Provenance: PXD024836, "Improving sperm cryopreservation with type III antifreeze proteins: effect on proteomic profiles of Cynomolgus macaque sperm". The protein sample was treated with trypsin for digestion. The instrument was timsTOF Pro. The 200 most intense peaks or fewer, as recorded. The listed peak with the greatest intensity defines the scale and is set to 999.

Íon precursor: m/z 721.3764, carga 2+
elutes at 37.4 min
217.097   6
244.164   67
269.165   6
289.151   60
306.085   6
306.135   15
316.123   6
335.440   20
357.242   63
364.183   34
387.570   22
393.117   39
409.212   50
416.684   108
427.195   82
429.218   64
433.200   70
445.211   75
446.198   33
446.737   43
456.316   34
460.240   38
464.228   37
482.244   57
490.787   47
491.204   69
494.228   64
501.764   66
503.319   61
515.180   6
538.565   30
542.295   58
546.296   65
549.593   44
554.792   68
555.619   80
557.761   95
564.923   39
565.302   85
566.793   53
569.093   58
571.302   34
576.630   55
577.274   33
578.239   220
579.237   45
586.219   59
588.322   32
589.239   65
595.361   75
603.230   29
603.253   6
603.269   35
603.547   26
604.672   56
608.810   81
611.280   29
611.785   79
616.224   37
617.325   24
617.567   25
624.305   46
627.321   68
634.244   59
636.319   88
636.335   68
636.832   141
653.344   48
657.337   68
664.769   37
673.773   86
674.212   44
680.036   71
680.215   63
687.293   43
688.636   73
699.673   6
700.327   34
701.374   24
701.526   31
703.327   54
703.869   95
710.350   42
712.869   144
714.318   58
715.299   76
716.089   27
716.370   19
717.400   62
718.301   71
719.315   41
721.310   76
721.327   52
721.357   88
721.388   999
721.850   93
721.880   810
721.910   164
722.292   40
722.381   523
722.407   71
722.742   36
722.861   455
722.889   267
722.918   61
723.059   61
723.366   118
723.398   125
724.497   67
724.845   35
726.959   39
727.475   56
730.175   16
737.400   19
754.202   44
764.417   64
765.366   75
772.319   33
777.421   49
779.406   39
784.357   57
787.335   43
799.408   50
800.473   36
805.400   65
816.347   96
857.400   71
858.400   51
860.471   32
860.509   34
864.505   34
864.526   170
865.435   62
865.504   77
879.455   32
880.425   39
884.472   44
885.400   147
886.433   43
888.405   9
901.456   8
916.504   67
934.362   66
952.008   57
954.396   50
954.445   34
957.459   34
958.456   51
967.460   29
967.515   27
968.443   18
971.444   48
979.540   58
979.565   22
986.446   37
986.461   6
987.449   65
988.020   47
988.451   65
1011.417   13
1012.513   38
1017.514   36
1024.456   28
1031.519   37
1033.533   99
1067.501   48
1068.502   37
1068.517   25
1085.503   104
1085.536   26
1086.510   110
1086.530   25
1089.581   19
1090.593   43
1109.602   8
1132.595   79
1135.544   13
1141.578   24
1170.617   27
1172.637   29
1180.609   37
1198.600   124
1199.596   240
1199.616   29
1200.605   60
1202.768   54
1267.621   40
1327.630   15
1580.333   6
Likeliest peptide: VAYEDHGITVLPK
Match confidence: confident, 99%
Alternative assignments: none
Formula: C66H104N16O20
Calculated mass: 1440.7613 Da
Precursor mass error: -16.0 ppm
Intensity explained: 16%
Precursor neutral mass: 1440.738 Da
Cleavage: one end was not made by the enzyme
Assigned peaks: y2 (244.164), y3 (357.242), y4 (456.316), y7 (727.475), y8 (864.526), y9 (979.540), y10++ (554.792), y11++ (636.335), b5 (578.239), b6 (715.299), b7 (772.319), b8 (885.400), b9 (986.446), b10 (1085.503), b11 (1198.600), y10-H2O (1090.593), y10-NH3++ (546.296), y11-H2O++ (627.321), b4-H2O (445.211), b9-H2O (968.443), b10-H2O (1067.501), b11-H2O (1180.609), a9 (958.456), p-NH3++ (712.869), b5 iso1 (579.237), b10-H2O iso1 (1068.502), b10 iso1 (1086.510)